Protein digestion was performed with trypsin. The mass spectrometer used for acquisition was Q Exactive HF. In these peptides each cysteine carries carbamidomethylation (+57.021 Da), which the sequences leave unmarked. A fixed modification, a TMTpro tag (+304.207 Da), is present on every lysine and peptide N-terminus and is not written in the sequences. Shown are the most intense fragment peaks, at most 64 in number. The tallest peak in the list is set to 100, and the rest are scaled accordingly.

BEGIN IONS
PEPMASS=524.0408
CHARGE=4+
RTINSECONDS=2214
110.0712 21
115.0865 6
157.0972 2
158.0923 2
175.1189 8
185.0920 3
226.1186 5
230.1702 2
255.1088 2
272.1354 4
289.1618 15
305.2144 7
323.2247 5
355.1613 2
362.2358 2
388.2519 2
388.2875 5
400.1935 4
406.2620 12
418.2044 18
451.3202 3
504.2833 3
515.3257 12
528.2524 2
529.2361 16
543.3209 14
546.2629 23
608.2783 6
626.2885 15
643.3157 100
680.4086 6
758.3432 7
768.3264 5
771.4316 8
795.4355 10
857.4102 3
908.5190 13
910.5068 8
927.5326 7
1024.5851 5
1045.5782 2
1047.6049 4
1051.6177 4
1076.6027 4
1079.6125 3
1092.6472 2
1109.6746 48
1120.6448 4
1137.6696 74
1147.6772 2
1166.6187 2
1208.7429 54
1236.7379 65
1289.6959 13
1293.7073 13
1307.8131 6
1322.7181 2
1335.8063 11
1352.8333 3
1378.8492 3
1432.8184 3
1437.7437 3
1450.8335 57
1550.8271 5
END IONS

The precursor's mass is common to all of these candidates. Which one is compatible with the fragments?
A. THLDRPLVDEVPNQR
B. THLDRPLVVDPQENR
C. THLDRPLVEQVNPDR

B, peptide THLDRPLVVDPQENR. Looking at matched b and y ions, we get 13 for A, 20 for B and 13 for C.

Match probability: 99%
Peaks accounted for:
| m/z | ion |
|---|---|
| 110.0712 | imm H |
| 158.0923 | y1-17 |
| 175.1189 | y1 |
| 226.1186 | int(PQ) |
| 272.1354 | y2-17 |
| 289.1618 | y2 |
| 305.2144 | intact tag |
| 355.1613 | int(PQE) |
| 400.1935 | y3-18 |
| 406.2620 | b1 |
| 418.2044 | y3 |
| 504.2833 | b6-17(2+) |
| 515.3257 | a2 |
| 528.2524 | y4-18 |
| 529.2361 | y4-17 |
| 543.3209 | b2 |
| 546.2629 | y4 |
| 626.2885 | y5-17 |
| 643.3157 | y5 |
| 758.3432 | y6 |
| 771.4316 | b4 |
| 857.4102 | y7 |
| 910.5068 | b5-17 |
| 927.5326 | b5 |
| 1024.5851 | b6 |
| 1109.6746 | a7 |
| 1120.6448 | b7-17 |
| 1137.6696 | b7 |
| 1166.6187 | y10 |
| 1208.7429 | a8 |
| 1236.7379 | b8 |
| 1307.8131 | a9 |
| 1322.7181 | y11 |
| 1335.8063 | b9 |
| 1432.8184 | b10-18 |
| 1437.7437 | y12 |
| 1450.8335 | b10 |
| 1550.8271 | y13 |